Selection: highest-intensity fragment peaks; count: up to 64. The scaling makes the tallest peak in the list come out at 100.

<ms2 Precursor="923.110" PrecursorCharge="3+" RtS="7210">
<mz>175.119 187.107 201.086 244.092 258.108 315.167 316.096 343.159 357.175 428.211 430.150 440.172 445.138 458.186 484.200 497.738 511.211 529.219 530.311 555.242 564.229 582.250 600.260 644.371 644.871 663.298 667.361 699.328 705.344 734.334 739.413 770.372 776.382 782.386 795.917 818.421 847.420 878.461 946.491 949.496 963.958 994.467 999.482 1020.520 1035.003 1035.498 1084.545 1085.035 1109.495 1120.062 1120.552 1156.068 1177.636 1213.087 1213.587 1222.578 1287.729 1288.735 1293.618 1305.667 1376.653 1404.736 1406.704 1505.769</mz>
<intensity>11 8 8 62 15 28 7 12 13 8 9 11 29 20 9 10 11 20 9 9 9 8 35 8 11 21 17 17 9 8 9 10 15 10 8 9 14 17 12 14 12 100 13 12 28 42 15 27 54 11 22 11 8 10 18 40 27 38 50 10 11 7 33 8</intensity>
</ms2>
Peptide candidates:
#1 AGDVDAAVAAYEEVLALDPDDHGGAAVR (0.50)
#2 AGDVDAAVAAYEEVLAIDPDDHGGAAVR (0.50)
Neutral mass: 2766.308 Da
Annotated peaks (first sequence): 175.119 y_1 | 530.311 y_6 | 667.361 y_7 | 782.386 y_8 | 994.467 y_10 | 497.738 y_10 2+ | 1109.495 y_11 | 555.242 y_11 2+ | 1222.578 y_12 | 1293.618 y_13 | 1406.704 y_14 | 1505.769 y_15 | 963.958 y_18 2+ | 999.482 y_19 2+ | 1035.003 y_20 2+ | 1084.545 y_21 2+ | 1120.062 y_22 2+ | 1213.087 y_24 2+ | 244.092 b_3 | 343.159 b_4 | 458.186 b_5 | 529.219 b_6 | 600.260 b_7 | 699.328 b_8 | 770.372 b_9 | 440.172 b_5-H2O | 511.211 b_6-H2O | 582.250 b_7-H2O | 315.167 a_4 | 258.108 int DAA | 357.175 int VDAA | 1035.498 y_20 2+ 13C | 1213.587 y_24 2+ 13C

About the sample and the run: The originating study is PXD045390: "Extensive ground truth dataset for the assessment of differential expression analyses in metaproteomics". Proteins were digested with trypsin. Instrument: Orbitrap Exploris 480, HCD.